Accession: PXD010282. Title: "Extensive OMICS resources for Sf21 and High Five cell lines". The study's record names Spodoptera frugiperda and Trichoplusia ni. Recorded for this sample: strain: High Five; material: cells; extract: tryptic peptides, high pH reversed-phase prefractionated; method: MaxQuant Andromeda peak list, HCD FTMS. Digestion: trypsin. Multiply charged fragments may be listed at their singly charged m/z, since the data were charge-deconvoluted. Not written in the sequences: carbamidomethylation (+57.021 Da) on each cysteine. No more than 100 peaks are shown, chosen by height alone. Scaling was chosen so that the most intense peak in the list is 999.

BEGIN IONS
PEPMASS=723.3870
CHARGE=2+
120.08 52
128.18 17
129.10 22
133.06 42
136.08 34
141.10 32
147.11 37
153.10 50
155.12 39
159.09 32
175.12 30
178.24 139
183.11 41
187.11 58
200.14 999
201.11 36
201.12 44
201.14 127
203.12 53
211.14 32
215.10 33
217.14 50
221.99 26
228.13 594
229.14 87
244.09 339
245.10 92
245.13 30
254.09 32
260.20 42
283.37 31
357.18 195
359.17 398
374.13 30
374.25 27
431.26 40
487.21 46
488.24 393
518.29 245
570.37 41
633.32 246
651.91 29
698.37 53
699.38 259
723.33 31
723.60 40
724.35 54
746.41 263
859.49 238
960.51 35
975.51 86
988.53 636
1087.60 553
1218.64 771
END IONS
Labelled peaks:
y(1)-H2O	129.10
y(1)	147.11
a(2)	200.14
a(2) M+1	201.14
b(2)	228.13
b(2) M+1	229.14
y(2)	260.20
b(3)	359.17
int. DSGN	374.13
y(3)	374.25
y(4)	431.26
y(5)	518.29
y(6)	633.32
y(7)	746.41
y(8)	859.49
y(9)	988.53
y(10)	1087.60
y(11)	1218.64
Best hit: NIMVELLDSGNIK
Assignment confidence: 99%
Modifications: none
Cleavages seen: 11 of 12
Organism: Trichoplusia ni
Neutral mass: 1444.759 Da